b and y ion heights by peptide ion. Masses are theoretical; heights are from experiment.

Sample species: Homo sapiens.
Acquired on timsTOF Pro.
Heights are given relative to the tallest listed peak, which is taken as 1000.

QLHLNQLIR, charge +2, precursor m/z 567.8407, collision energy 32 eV
242.15,73 <b2+> | 288.20,109 <y2+> | 379.21,240 <b3+> | 401.29,331 <y3+> | 492.29,159 <b4+> | 529.35,299 <y4+> |
606.34,154 <b5+> | 643.39,869 <y5+> | 734.39,111 <b6+> | 756.47,1000 <y6+> | 847.48,59 <b7+> | 893.53,270 <y7+> |
1006.62,152 <y8+>

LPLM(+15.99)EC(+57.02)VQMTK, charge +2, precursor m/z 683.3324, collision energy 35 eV
248.16,145 <y2+> | 324.23,623 <b3+> | 379.20,1000 <y3+> | 471.26,696 <b4+> | 507.26,971 <y4+> | 600.31,812 <b5+> |
606.33,652 <y5+> | 760.34,667 <b6+> | 766.36,348 <y6+> | 859.41,145 <b7+> | 895.40,145 <y7+> | 987.46,710 <b8+> |
1042.44,638 <y8+> | 1155.52,362 <y9+> | 1252.57,159 <y10+>

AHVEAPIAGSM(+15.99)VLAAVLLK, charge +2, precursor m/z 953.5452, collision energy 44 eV
209.10,694 <b2+> | 260.20,517 <y2+> | 308.17,531 <b3+> | 373.28,279 <y3+> | 437.21,1000 <b4+> | 472.35,347 <y4+> |
508.25,898 <b5+> | 543.39,333 <y5+> | 614.42,326 <y6+> | 718.39,381 <b7+> | 727.51,306 <y7+> | 789.43,143 <b8+> |
933.48,326 <b10+> | 973.61,354 <y9+> | 1117.66,592 <y11+> | 1301.79,544 <y13+> | 1398.84,68 <y14+> | 1469.88,170 <y15+> |
1533.81,197 <b16+>